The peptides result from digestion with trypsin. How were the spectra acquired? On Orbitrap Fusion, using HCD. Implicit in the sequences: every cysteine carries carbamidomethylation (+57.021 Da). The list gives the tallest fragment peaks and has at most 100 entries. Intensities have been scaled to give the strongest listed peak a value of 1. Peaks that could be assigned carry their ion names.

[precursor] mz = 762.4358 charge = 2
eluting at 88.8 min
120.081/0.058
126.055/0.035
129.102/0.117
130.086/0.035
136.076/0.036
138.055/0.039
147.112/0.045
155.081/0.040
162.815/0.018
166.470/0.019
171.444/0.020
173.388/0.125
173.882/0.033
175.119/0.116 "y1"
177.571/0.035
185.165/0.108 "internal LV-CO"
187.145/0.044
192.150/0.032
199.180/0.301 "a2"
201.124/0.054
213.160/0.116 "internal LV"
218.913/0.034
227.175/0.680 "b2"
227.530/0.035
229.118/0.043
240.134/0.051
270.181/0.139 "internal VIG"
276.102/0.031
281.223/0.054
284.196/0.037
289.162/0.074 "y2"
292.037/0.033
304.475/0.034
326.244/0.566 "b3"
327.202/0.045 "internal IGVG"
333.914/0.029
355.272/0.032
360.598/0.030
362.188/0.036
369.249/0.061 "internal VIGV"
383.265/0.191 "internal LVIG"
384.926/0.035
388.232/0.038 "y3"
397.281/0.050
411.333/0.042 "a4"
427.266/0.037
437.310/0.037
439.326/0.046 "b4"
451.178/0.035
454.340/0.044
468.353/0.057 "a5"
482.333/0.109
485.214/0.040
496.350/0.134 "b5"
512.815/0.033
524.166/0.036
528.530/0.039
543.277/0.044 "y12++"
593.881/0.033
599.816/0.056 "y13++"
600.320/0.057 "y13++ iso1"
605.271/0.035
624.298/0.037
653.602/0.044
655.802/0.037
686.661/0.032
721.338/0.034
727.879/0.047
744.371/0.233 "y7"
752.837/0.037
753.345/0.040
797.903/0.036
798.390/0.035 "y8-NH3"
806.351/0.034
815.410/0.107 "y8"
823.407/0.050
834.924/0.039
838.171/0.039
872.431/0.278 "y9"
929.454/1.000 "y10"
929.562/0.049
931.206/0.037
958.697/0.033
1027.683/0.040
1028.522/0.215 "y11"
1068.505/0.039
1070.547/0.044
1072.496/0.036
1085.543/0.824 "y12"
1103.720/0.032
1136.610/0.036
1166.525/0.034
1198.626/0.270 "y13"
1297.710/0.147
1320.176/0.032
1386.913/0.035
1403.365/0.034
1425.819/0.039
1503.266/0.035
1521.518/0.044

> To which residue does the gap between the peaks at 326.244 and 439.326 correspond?
The residue matching the gap of 113.082 is leucine or isoleucine (L/I), residue mass 113.084.

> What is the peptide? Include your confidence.
ILVIGVGGAGNNAVNR
Reliability: 99%
Close rivals: n/a